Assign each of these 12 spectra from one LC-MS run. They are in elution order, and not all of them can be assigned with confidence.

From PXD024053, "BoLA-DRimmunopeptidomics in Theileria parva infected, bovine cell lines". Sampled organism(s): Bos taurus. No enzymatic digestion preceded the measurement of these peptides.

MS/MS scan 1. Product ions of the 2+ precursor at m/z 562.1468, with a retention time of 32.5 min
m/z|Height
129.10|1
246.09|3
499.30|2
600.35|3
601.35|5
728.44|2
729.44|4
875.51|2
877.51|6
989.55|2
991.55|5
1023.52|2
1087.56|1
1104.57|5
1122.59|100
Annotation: nothing assigned
Proposed sequence: none found

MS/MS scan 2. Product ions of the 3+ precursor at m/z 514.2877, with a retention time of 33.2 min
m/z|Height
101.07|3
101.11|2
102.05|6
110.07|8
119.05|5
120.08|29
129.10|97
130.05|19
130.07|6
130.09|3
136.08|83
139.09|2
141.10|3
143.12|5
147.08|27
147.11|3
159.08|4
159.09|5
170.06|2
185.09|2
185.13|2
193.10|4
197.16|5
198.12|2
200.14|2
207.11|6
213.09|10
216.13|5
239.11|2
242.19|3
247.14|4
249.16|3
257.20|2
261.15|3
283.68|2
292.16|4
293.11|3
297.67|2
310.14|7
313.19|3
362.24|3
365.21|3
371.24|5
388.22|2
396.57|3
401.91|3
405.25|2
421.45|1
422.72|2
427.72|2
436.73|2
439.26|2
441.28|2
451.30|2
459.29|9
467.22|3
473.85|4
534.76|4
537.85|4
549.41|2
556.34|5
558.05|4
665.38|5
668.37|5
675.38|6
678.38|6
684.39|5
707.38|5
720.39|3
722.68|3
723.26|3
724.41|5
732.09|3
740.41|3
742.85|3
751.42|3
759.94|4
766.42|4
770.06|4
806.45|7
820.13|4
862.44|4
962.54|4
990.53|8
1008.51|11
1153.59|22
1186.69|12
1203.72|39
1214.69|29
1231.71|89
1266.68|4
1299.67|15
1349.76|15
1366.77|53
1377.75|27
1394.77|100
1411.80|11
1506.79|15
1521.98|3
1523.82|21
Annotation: 147.08 = y1; 310.14 = y2; 806.45 = y7; 1008.51 = y9; 1299.67 = y11; 242.19 = b2; 405.25 = b3; 1231.71 = b11; 1394.77 = b12; 130.05 = y1-NH3; 293.11 = y2-NH3; 1214.69 = b11-NH3; 1377.75 = b12-NH3; 101.11 = a1; 1203.72 = a11; 1366.77 = a12; 198.12 = internal KS-H2O; 216.13 = internal KS; 292.16 = internal YK; 101.07 = Q immonium; 136.08 = Y immonium
Proposed sequence: KIYKSDGIRGLYQ (good, 95%)
Modifications: none
Precursor mass error: +0.2 ppm
Intensity explained: 52%
Source protein: ADP/ATP translocase 2 (SLC25A5, Q8SQH5)
Order taken from the database: K1-I2, S5-D6, G7-L11

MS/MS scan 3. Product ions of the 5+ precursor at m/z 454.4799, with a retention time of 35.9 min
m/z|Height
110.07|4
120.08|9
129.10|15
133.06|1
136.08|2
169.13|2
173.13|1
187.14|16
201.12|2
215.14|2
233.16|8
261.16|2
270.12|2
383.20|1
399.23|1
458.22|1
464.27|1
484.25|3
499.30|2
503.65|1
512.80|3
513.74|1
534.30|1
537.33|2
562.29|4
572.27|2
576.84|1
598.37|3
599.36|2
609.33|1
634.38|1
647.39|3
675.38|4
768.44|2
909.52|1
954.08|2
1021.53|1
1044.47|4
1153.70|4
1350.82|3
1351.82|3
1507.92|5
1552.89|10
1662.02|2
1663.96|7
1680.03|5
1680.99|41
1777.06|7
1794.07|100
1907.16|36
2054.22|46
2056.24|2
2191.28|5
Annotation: 598.37 = y5; 464.27 = y8++; 1552.89 = y14; 1680.99 = y15; 1794.07 = y16; 1907.16 = y17; 954.08 = y17++; 2054.22 = y18; 215.14 = b2; 909.52 = y8-H2O; 768.44 = y14-NH3++; 1663.96 = y15-NH3; 1777.06 = y16-NH3; 187.14 = a2; 173.13 = internal TV-CO; 201.12 = internal TV; 233.16 = internal IF-CO; 261.16 = internal IF; 120.08 = F immonium
Proposed sequence: TIFIIKGVRKANTVERRGPL (good, 90%)
Modifications: none
Precursor mass error: +1.8 ppm
Intensity explained: 76%
Order taken from the database: T1-I2, G7-N12, T13-E15, R16-L20

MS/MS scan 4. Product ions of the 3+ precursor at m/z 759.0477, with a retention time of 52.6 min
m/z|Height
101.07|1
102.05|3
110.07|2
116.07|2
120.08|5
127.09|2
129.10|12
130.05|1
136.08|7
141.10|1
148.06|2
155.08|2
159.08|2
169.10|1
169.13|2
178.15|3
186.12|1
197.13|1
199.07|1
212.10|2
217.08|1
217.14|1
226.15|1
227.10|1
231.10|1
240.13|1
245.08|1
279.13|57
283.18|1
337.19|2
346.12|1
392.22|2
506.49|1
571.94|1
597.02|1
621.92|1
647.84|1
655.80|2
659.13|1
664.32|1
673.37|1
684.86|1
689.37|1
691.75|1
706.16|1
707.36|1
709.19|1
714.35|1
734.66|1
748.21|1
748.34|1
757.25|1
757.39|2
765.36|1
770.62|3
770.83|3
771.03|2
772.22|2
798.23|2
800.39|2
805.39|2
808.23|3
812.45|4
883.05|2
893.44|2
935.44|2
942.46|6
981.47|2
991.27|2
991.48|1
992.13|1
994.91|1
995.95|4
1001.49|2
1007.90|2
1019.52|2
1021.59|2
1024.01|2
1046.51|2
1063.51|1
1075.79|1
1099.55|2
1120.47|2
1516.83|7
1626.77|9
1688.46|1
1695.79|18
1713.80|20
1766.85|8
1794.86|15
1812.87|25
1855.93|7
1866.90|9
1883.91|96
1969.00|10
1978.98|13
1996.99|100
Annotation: 279.13 = y2; 392.22 = y3; 800.39 = y14++; 245.08 = b2; 1626.77 = b13; 1713.80 = b14; 1812.87 = b15; 1883.91 = b16; 942.46 = b16++; 1996.99 = b17; 748.34 = b12-H2O++; 1695.79 = b14-H2O; 1794.86 = b15-H2O; 1978.98 = b17-H2O; 217.08 = a2; 1969.00 = a17; 346.12 = internal EDT; 102.05 = E immonium; 120.08 = F immonium; 136.08 = Y immonium
Proposed sequence: DEFKRKYSNEDTLSVALPY (good, 90%)
Modifications: none
Precursor mass error: +2.0 ppm
Intensity explained: 71%
Source protein: Elongation factor 1-gamma (EEF1G, Q3SZV3)
Order taken from the database: D1-E2, F3-R5, K6-L13, P18-Y19

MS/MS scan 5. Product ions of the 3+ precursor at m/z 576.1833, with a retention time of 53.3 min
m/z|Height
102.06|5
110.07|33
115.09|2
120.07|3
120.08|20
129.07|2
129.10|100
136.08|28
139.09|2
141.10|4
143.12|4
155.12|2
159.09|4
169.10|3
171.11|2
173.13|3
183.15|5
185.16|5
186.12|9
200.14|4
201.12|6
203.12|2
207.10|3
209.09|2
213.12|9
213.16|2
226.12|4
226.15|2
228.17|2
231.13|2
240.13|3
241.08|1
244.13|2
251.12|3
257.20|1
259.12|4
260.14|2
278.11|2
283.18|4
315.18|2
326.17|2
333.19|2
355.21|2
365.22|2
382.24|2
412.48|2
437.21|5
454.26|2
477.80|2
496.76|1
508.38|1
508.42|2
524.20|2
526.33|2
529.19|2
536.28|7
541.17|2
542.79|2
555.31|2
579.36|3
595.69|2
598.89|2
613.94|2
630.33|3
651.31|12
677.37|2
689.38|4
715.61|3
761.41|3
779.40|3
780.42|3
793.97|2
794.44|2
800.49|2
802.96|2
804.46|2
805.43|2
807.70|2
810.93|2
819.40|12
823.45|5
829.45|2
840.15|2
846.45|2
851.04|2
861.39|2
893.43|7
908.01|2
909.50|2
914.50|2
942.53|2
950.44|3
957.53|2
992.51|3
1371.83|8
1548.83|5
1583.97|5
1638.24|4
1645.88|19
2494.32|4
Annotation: nothing assigned
Proposed sequence: no peptide assigned

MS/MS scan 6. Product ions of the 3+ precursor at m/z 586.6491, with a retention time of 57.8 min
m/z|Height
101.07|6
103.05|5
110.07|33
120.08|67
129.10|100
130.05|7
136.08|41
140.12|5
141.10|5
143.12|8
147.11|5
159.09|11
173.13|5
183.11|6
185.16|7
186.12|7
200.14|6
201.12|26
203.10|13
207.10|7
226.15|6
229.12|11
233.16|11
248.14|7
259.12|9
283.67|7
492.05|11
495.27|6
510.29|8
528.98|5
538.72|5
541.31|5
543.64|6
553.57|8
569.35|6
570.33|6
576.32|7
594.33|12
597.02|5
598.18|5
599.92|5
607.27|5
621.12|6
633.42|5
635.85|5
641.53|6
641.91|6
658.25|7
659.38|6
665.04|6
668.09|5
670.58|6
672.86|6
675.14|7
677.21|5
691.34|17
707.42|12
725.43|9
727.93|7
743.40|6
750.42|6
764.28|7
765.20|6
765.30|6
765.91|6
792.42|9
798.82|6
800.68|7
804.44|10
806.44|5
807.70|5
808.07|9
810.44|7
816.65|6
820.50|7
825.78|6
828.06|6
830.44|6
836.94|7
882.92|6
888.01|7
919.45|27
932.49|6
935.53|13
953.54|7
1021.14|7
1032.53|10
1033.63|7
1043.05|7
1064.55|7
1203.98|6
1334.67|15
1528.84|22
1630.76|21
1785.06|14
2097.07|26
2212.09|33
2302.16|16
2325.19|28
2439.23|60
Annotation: nothing assigned
Proposed sequence: no reliable match

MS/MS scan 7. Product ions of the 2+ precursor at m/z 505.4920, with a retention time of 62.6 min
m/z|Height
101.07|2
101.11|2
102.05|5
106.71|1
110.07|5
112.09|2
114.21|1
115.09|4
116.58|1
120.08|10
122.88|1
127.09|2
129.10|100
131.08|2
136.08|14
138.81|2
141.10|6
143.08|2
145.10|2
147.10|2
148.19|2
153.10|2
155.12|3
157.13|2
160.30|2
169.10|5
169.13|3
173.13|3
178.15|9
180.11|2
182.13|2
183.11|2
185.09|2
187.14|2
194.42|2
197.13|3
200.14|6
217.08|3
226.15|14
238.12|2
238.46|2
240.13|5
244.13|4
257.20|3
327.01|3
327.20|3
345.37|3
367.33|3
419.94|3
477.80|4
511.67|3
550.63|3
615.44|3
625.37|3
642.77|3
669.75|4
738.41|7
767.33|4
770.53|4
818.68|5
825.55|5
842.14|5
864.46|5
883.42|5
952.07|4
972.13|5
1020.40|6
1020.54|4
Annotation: nothing assigned
Proposed sequence: no reliable match

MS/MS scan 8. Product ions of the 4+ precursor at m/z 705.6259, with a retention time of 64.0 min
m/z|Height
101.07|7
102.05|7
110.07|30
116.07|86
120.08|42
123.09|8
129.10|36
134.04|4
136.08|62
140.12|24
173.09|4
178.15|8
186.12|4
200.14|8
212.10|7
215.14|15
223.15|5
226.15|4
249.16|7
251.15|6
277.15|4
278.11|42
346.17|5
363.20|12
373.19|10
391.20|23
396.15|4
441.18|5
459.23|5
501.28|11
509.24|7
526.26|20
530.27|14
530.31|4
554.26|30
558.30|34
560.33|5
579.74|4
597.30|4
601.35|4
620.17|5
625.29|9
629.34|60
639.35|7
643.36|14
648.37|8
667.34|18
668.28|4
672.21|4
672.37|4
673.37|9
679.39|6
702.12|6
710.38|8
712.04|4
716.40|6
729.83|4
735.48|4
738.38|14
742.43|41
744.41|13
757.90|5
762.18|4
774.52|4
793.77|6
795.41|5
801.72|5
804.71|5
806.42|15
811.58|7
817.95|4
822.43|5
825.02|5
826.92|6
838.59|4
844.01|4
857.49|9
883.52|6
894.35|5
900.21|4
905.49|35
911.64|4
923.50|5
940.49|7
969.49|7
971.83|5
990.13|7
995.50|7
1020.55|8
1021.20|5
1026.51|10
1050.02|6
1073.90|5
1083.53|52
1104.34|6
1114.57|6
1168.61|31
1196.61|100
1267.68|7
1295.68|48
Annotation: nothing assigned
Proposed sequence: not identified

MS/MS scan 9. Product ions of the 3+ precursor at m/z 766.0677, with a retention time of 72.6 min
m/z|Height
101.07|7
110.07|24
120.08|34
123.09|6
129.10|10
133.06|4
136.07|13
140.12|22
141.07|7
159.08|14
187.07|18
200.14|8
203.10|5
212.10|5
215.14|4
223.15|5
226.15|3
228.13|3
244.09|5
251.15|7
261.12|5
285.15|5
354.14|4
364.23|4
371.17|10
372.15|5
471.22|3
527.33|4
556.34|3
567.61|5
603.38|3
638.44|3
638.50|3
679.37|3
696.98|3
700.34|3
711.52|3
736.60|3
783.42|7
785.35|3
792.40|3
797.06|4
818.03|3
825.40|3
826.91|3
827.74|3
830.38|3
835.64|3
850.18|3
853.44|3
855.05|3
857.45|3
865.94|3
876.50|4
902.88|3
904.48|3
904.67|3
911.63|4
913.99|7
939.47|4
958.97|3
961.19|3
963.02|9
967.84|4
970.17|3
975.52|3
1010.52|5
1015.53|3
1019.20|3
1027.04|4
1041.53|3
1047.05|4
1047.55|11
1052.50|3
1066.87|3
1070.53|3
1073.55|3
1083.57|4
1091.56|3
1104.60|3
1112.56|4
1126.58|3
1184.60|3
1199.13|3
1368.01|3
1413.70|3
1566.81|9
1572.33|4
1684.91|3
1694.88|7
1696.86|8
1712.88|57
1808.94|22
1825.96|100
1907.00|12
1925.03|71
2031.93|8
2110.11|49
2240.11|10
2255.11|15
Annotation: 133.06 = y1; 783.42 = y13++; 1712.88 = y14; 1825.96 = y15; 1925.03 = y16; 963.02 = y16++; 1027.04 = y17++; 2110.11 = y18; 187.07 = b2; 244.09 = b3; 372.15 = b4; 471.22 = b5; 228.13 = y2-H2O; 1694.88 = y14-H2O; 1808.94 = y15-NH3; 904.48 = y15-H2O++; 1047.05 = y18-NH3++; 354.14 = b4-H2O; 159.08 = a2; 215.14 = internal TL; 285.15 = internal GQV; 101.07 = Q immonium; 120.08 = F immonium
Proposed sequence: GEGQVLFETEISRKLFDTLN (good, 90%)
Modifications: none
Precursor mass error: +2.9 ppm
Intensity explained: 53%
Source protein: Heat shock 70 kDa protein 13 (HSPA13, Q2TBX4)
Order taken from the database: G1-E2, E8-L19

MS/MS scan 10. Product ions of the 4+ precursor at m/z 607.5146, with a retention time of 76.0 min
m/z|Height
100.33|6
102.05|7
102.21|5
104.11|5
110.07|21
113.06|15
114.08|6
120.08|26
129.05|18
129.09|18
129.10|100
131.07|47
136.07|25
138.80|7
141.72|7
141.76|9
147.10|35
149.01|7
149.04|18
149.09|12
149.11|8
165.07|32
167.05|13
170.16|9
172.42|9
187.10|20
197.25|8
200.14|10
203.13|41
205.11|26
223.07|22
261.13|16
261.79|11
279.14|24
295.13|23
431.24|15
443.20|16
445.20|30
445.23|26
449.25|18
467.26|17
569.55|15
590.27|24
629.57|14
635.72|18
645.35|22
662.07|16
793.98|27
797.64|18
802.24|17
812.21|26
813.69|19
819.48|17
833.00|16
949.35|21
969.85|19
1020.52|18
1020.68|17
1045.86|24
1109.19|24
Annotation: nothing assigned
Proposed sequence: none found

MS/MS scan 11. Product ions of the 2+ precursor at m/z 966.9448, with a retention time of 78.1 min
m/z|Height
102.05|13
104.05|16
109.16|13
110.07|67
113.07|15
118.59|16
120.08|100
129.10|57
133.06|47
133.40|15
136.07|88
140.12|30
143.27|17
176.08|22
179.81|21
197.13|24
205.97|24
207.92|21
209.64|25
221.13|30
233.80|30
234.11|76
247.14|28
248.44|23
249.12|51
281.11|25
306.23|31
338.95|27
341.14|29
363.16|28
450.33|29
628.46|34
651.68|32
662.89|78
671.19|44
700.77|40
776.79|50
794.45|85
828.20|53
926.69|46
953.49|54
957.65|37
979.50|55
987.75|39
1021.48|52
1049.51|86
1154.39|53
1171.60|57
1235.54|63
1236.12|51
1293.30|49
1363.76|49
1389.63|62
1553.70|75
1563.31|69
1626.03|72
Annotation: 133.06 = y1; 234.11 = y2; 247.14 = b2; 1049.51 = b8; 1389.63 = b11; 363.16 = y3-H2O; 341.14 = internal EPN; 102.05 = E immonium; 110.07 = H immonium; 120.08 = F immonium; 136.07 = Y immonium
Proposed sequence: FVLEFHFEPNEYFTN (good, 90%)
Modifications: none
Precursor mass error: +1.1 ppm
Intensity explained: 26%
Order taken from the database: F1-V2, L3-E8, P9-E11, Y12-F13

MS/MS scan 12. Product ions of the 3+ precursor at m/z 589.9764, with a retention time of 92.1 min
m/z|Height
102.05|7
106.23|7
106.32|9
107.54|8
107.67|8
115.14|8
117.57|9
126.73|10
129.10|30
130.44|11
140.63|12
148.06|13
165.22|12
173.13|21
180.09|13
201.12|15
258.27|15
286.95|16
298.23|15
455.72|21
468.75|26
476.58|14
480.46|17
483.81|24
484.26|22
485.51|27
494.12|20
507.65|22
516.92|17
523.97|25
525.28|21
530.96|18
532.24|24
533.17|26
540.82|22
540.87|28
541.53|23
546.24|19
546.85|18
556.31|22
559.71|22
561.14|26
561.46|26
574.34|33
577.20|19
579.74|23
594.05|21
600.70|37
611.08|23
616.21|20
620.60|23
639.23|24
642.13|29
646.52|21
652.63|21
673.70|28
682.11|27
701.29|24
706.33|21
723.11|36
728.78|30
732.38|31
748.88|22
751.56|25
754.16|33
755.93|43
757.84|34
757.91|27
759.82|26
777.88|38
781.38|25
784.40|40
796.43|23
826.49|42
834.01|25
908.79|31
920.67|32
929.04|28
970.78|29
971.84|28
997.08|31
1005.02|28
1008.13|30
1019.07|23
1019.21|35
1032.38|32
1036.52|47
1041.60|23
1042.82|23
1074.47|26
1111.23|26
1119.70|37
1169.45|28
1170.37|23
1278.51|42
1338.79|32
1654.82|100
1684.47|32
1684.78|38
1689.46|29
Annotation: 148.06 = y1; 732.38 = y7; 748.88 = y14++; 784.40 = y15++; 1654.82 = y16; 201.12 = b2; 173.13 = a2; 102.05 = E immonium
Proposed sequence: LSASYKADTVAKVQGTE (tentative, 50%); anything else (tentative, 50%)